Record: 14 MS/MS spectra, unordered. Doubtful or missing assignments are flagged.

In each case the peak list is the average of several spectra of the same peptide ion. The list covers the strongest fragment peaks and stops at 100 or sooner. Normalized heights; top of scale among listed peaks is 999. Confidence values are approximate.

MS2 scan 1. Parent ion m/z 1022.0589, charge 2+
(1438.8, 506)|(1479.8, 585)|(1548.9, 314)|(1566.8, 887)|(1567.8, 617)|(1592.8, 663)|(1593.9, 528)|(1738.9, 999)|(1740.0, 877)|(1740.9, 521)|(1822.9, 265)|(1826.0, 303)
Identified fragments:
1566.8,y10+
1479.8,b10+
1592.8,b11+
1567.8,y10+ 13C
1593.9,b11+ 13C
Call: (itraq8)-GDEPYEELEILK(itraq8)
Chance of being right: 0.90
Protein match: 4-hydroxy-3-methylbut-2-en-1-yl diphosphate synthase (ferredoxin), chloroplastic (ISPG, F4K0E8)
Location: 523-534

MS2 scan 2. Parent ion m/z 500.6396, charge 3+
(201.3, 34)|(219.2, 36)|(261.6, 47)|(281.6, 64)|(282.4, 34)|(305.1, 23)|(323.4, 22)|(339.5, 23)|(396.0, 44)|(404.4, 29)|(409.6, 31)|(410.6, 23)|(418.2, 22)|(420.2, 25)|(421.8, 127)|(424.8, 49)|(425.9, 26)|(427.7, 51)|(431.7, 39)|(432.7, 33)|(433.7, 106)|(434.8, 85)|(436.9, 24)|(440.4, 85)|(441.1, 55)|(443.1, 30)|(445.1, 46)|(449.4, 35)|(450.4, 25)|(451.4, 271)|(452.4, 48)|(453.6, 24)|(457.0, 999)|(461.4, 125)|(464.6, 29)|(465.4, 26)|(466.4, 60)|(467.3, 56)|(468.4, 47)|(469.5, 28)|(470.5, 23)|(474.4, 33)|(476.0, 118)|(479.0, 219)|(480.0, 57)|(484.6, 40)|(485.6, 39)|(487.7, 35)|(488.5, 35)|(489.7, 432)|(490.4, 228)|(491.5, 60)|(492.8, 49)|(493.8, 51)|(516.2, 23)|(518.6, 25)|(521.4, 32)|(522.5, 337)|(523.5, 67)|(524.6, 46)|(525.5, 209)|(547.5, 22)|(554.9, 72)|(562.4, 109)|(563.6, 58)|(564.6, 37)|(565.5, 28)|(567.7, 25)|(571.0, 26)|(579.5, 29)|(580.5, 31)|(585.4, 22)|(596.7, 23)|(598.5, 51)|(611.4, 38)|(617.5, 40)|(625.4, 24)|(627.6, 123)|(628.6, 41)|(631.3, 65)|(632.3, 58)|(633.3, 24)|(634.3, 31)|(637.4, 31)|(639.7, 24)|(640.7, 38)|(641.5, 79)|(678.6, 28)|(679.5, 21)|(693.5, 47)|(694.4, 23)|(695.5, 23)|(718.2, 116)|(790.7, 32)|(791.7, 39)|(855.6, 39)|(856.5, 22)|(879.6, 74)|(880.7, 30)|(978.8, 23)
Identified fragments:
451.4,y1+
522.5,y2+
693.5,y4+
461.4,b5++
489.7,b6++
525.5,b7++
562.4,y3-NH3+
523.5,y2+ 13C
694.4,y4+ 13C
Call: (itraq8)-FLIENGAK(itraq8)
Chance of being right: 0.90
Protein match: Phosphoglycerate kinase 2, chloroplastic (At1g56190, P50318)
Location: 123-130

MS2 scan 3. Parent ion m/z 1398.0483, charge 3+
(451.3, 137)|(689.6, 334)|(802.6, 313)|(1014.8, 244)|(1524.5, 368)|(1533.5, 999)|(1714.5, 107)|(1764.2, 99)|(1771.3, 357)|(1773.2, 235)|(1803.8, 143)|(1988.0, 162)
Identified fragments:
451.3,y1+
689.6,b4+
802.6,b5+
1014.8,b7+
1771.3,b30++
Call: (itraq8)-TIAVIVLDGWGESAPDQYNC(cam)IHNAPTPAMDSLK(itraq8)
Chance of being right: 0.60

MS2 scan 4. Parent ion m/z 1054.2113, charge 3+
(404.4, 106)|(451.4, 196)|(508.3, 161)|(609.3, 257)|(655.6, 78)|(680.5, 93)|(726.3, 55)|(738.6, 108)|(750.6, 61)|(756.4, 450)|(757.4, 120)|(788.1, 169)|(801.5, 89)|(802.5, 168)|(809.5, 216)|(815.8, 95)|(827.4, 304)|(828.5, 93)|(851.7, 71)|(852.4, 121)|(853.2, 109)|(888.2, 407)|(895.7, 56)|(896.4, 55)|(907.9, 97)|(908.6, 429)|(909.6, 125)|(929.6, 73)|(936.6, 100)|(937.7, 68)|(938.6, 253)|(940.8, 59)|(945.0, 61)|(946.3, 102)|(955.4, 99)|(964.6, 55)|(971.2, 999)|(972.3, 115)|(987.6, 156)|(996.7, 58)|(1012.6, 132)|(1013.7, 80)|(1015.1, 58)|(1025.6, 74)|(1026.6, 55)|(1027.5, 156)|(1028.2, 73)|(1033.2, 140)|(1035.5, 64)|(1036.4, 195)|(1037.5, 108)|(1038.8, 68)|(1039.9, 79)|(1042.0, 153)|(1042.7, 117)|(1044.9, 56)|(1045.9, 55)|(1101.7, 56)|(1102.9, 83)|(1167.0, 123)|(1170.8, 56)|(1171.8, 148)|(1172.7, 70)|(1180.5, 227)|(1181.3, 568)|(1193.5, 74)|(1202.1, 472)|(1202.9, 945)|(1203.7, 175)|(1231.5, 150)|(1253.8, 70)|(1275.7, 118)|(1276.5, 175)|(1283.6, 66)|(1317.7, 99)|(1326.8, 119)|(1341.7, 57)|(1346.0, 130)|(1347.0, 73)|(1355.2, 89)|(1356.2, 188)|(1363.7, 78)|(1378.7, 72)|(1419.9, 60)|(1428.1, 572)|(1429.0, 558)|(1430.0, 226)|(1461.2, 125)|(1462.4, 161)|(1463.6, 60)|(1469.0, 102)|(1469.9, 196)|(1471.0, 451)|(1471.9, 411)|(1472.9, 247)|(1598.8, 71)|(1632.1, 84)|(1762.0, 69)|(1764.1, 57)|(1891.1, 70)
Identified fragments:
451.4,y1+
508.3,y2+
609.3,y3+
756.4,y4+
827.4,y5+
404.4,b1+
680.5,b3+
809.5,b4+
908.6,b5+
1283.6,b8+
815.8,b11++
1762.0,b12+
1891.1,b13+
946.3,b13++
1102.9,b17++
1202.9,b19++
1276.5,b20++
938.6,y6-H2O+
1253.8,y10-NH3+
757.4,y4+ 13C
828.5,y5+ 13C
909.6,b5+ 13C
Call: (itraq8)-VLYEVFPMSFLMEQ(deam)AGGQ(deam)AFTGK(itraq8)
Chance of being right: 0.99
Protein match: Fructose-1,6-bisphosphatase, cytosolic (CYFBP, Q9MA79)
Location: 280-302

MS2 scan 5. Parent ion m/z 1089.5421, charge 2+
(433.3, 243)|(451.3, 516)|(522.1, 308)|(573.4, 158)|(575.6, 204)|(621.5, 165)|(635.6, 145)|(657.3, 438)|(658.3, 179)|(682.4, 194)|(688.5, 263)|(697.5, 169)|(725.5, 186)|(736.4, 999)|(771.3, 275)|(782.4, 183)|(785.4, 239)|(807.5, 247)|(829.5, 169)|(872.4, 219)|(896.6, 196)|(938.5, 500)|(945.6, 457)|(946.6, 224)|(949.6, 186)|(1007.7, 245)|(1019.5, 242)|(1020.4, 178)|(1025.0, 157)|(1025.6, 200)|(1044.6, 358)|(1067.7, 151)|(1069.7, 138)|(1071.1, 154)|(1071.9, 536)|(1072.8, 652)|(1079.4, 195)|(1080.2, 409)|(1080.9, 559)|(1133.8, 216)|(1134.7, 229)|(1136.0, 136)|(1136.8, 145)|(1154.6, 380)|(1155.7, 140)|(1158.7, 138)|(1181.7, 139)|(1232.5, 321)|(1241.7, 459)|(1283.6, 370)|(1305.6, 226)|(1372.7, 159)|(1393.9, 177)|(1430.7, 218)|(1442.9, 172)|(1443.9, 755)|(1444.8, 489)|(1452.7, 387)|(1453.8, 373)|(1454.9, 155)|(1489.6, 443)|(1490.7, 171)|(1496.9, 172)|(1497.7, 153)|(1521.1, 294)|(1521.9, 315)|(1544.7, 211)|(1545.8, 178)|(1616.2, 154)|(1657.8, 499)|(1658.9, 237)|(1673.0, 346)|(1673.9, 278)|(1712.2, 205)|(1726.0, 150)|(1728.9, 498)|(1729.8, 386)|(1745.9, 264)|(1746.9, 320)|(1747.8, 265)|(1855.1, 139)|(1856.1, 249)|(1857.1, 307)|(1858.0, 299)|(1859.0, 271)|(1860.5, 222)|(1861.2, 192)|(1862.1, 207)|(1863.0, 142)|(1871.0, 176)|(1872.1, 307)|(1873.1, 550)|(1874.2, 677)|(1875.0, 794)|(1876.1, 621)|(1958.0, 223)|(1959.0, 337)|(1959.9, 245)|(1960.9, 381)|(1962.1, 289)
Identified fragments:
657.3,y6+
1134.7,y10+
725.5,b4+
782.4,b5+
945.6,b6+
1044.6,b7+
1158.7,b8+
1305.6,b9+
1521.9,b11+
1746.9,b13+
1728.9,b13-H2O+
697.5,a4+
1080.9,precursor-H2O++
658.3,y6+ 13C
946.6,b6+ 13C
1729.8,b13-H2O+ 13C
1747.8,b13+ 13C
Call: (itraq8)-SLGYGYVNFTN(deam)PQDAAR
Chance of being right: 0.55
Other candidates: (itraq8)-SLGYGYVNFTNPQ(deam)DAAR 0.20; (itraq8)-SLGYGYVN(deam)FTNPQDAAR 0.15
Positional isomers that this scan does not fully resolve.
Protein match: Polyadenylate-binding protein 2 (PAB2, P42731)
Location: 76-92

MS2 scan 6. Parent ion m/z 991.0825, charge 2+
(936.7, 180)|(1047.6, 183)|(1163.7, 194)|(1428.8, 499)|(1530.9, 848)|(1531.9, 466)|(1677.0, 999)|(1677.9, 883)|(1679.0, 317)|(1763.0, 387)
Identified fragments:
1428.8,y11+
1530.9,b12+
1047.6,y7-NH3+
1531.9,b12+ 13C
Call: (itraq8)-FTGPIPESIGNIK(itraq8)
Chance of being right: 0.60

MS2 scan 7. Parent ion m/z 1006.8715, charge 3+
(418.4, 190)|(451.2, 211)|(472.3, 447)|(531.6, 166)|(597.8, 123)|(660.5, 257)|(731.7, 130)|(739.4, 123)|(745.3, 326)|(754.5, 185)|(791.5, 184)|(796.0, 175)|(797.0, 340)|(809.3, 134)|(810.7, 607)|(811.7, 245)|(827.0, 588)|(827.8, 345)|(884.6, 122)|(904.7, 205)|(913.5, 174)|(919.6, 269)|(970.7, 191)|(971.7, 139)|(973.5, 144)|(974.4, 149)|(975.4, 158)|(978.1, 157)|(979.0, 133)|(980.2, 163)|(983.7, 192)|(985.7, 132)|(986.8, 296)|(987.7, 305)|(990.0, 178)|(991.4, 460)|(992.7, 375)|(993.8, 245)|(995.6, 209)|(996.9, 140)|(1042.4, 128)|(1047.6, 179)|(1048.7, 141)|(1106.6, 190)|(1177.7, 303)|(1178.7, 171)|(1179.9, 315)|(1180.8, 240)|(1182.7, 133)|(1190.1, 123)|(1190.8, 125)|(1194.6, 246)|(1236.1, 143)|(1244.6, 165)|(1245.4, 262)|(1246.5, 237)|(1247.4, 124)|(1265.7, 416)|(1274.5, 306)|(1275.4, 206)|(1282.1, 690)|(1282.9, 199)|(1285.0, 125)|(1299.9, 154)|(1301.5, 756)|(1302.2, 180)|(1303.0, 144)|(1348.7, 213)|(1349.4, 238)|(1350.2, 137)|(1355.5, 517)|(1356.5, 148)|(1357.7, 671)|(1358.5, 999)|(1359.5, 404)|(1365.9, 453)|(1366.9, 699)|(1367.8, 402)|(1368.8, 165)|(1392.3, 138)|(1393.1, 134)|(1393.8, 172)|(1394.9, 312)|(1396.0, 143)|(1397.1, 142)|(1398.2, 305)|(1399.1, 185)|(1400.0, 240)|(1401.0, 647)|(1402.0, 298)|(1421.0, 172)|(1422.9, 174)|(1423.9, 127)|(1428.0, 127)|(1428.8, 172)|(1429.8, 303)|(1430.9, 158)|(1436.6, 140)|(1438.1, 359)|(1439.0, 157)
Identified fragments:
472.3,y4+
904.7,y5+
991.4,y6+
1177.7,y7+
1365.9,y9+
827.0,y12++
884.6,y13++
986.8,y15++
1179.9,y18++
1301.5,y20++
418.4,b1+
531.6,b2+
660.5,b3+
791.5,b4+
919.6,b5+
1047.6,b6+
1194.6,b7+
1366.9,b9+
827.8,b12++
1274.5,b17++
1422.9,b20++
1048.7,b6+ 13C
1178.7,y7+ 13C
1367.8,b9+ 13C
Call: (itraq8)-LLEMQQFGDTSVGMWSK(itraq8)PTVR
Chance of being right: 0.99
Protein match: Plastidial pyruvate kinase 2 (PKP2, Q9FLW9)
Location: 89-109

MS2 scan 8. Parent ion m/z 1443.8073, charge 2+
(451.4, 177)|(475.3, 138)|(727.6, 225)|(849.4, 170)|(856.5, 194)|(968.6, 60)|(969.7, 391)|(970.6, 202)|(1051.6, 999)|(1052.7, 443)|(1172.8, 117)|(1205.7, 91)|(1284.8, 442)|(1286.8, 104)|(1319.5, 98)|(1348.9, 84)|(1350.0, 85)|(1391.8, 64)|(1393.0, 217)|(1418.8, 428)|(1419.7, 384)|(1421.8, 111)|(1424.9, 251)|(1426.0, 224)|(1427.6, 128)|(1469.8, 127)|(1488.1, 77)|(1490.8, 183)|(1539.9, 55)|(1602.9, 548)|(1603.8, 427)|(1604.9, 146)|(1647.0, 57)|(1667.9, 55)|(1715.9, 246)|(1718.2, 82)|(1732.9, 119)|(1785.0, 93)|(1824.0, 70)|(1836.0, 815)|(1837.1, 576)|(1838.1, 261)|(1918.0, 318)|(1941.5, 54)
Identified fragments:
451.4,y1+
727.6,y3+
856.5,y4+
969.7,y5+
1284.8,y8+
1836.0,y14+
475.3,b2+
849.4,b5+
1051.6,b7+
1418.8,b11+
1602.9,b13+
1715.9,b14+
1918.0,b16+
1647.0,y12-H2O+
1205.7,b9-NH3+
1785.0,b15-H2O+
970.6,y5+ 13C
1052.7,b7+ 13C
1419.7,b11+ 13C
1603.8,b13+ 13C
1837.1,y14+ 13C
Call: (itraq8)-VALFNSDGNPVAILSDIEIYK(itraq8)
Chance of being right: 0.99
Protein match: ATP sulfurylase 1, chloroplastic (APS1, Q9LIK9)
Location: 152-172

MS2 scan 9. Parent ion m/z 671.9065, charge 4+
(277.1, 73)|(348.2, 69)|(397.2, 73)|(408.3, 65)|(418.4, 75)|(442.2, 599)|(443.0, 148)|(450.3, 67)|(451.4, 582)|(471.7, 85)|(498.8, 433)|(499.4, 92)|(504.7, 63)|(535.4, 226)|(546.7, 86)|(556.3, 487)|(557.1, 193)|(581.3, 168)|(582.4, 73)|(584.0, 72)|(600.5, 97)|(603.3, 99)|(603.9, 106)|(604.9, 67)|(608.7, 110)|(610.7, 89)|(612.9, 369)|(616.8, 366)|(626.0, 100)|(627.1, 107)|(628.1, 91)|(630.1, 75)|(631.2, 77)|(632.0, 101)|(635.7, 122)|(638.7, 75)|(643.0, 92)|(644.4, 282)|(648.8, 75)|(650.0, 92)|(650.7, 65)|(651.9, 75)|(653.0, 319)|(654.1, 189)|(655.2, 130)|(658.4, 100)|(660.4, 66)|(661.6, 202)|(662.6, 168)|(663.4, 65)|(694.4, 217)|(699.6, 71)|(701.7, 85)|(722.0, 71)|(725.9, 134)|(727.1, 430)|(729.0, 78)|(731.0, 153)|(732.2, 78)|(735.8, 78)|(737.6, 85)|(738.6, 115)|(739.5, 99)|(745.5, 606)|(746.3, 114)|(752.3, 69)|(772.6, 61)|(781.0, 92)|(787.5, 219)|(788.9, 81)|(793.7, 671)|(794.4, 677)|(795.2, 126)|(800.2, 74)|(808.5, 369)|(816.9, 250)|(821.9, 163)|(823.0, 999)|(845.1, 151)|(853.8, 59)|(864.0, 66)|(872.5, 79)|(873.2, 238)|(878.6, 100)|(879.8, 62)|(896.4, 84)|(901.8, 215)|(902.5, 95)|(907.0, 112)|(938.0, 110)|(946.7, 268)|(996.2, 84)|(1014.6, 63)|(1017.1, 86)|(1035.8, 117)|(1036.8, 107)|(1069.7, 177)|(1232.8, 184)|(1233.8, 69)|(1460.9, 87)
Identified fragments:
451.4,y1+
612.9,y5++
727.1,y7++
808.5,y8++
873.2,y9++
946.7,y10++
996.2,y11++
418.4,b1+
581.3,b2+
694.4,b3+
793.7,b4+
1069.7,b6+
1232.8,b7+
616.8,b7++
1460.9,b9+
731.0,b9++
787.5,b10++
845.1,b11++
901.8,b12++
722.0,b9-H2O++
582.4,b2+ 13C
1233.8,b7+ 13C
Call: (itraq8)-LYLVFEYLDLDLK(itraq8)K(itraq8)
Chance of being right: 0.99
Protein match: Cyclin-dependent kinase A-1 (CDKA-1, P24100)
Location: 76-89

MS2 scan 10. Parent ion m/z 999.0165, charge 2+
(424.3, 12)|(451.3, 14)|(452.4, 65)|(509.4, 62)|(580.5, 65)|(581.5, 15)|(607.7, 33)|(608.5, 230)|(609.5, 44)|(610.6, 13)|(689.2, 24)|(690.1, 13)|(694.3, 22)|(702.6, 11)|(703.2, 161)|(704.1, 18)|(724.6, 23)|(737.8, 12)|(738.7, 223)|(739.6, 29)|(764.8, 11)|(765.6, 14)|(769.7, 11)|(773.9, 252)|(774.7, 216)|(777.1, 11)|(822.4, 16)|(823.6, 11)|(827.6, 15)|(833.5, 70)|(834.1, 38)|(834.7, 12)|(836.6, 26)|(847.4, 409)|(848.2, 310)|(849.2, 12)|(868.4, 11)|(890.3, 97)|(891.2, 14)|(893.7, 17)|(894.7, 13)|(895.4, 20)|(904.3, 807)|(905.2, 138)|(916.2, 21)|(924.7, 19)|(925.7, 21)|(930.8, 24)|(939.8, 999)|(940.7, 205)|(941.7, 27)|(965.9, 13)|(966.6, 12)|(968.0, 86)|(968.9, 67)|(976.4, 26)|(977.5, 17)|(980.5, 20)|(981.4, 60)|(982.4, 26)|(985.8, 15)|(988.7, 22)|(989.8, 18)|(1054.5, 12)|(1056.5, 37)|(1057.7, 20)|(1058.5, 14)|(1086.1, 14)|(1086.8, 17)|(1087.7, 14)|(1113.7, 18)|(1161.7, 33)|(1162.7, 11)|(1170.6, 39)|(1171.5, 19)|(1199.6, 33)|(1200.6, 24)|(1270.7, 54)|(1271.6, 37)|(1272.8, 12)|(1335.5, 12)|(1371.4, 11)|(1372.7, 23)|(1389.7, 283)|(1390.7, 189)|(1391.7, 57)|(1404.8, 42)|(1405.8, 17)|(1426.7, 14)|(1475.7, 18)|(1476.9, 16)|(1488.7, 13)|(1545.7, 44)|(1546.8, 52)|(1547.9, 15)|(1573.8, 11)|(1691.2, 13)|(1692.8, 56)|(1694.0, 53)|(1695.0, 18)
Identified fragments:
1161.7,y12+
1389.7,y14+
1545.7,y16+
452.4,b1+
509.4,b2+
608.5,b3+
836.6,b5+
1056.5,b7+
1170.6,b9+
1404.8,b11+
703.2,b11++
738.7,b12++
1546.8,b13+
847.4,b14++
904.3,b15++
939.8,b16++
580.5,a3+
609.5,b3+ 13C
1057.7,b7+ 13C
1162.7,y12+ 13C
1171.5,b9+ 13C
1390.7,y14+ 13C
1405.8,b11+ 13C
1547.9,b13+ 13C
Call: (itraq8)-FGVPMGYGGPHAAFLAT
Chance of being right: 0.99

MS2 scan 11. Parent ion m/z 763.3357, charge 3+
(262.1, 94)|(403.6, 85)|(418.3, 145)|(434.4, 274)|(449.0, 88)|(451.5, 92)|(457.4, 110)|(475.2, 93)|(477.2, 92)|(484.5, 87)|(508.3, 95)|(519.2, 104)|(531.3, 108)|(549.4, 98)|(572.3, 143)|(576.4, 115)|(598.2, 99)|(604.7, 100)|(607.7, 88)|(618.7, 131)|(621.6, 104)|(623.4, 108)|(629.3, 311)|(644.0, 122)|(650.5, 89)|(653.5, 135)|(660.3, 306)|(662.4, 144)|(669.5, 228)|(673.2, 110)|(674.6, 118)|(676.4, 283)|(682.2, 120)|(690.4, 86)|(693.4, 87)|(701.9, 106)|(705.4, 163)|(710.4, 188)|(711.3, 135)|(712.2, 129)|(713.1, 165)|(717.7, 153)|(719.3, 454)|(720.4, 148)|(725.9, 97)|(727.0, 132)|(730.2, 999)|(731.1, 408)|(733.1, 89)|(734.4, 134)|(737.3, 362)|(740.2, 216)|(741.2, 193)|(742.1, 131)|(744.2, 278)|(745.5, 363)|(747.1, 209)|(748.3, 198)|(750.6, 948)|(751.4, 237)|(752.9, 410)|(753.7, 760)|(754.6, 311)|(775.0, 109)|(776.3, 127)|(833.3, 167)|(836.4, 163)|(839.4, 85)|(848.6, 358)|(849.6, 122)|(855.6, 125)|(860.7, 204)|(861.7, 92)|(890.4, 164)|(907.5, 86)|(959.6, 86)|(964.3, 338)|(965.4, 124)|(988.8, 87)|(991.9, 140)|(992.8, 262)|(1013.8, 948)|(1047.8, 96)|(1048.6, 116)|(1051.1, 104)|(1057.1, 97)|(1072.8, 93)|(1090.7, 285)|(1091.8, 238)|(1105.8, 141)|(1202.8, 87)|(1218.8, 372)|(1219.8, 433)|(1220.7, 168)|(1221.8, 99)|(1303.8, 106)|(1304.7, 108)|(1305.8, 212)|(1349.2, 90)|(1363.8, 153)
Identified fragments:
262.1,y2+
508.3,y4+
623.4,y5+
737.3,y6+
836.4,y7+
750.6,y13++
531.3,b2+
662.4,b10++
727.0,b11++
776.3,b12++
833.3,b13++
964.3,b15++
1013.8,b16++
Call: (itraq8)-Q(pyro)DGQ(deam)AGM(ox)SDEEVNDFVSR
Chance of being right: 0.90
Protein match: D-glycerate 3-kinase, chloroplastic (GLYK, Q944I4)
Location: 399-416

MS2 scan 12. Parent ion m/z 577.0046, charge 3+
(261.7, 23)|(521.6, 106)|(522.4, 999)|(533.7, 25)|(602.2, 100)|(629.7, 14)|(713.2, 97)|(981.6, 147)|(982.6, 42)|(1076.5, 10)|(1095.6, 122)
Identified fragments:
522.4,y2+
261.7,y2++
981.6,b6+
1076.5,b7-H2O+
982.6,b6+ 13C
Call: (itraq8)-EFLN(deam)GDLIAK(itraq8)
Chance of being right: 0.60

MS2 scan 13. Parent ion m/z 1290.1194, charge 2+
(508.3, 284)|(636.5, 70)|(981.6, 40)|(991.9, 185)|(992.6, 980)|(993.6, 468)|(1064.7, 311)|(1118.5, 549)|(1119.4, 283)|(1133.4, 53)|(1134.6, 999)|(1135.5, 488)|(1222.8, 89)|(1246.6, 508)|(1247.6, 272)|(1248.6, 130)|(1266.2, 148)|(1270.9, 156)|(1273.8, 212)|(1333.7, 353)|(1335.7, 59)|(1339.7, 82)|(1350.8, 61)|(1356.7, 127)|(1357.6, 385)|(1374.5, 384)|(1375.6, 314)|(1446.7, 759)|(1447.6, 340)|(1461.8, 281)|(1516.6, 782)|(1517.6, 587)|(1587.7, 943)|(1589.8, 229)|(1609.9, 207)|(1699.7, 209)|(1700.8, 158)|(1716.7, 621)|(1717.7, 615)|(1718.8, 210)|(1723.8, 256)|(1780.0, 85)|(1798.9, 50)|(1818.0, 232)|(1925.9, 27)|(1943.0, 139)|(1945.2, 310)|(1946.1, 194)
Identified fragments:
508.3,y4+
1118.5,y9+
1246.6,y10+
1374.5,y11+
1516.6,y13+
1587.7,y14+
1716.7,y15+
1945.2,y17+
992.6,b7+
1134.6,b9+
1333.7,b11+
1461.8,b12+
1780.0,b15+
1943.0,b16+
1356.7,y11-H2O+
1699.7,y15-NH3+
1798.9,y16-NH3+
1925.9,b16-NH3+
993.6,b7+ 13C
1119.4,y9+ 13C
1135.5,b9+ 13C
1247.6,y10+ 13C
1375.6,y11+ 13C
1517.6,y13+ 13C
1700.8,y15-NH3+ 13C
1717.7,y15+ 13C
1946.1,y17+ 13C
Call: (itraq8)-STAAEVEAAAQQFNGYEFEGR
Chance of being right: 0.99
Protein match: 29 kDa ribonucleoprotein, chloroplastic (CP29A, Q43349)
Location: 148-168

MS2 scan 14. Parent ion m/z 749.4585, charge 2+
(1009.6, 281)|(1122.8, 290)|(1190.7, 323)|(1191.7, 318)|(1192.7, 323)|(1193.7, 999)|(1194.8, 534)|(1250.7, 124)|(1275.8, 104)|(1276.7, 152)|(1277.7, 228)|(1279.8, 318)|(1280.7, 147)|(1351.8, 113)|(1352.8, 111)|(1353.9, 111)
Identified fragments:
1009.6,y7+
1122.8,y8+
Call: (itraq8)-ALSEVSGVK(itraq8)
Chance of being right: 0.90
Protein match: NADH dehydrogenase [ubiquinone] iron-sulfur protein 1, mitochondrial (EMB1467, Q9FGI6)
Location: 659-667

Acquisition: Species sampled: Arabidopsis thaliana. For these spectra the fragmentation method was CID. Expect fragment mass errors of up to 0.5 m/z.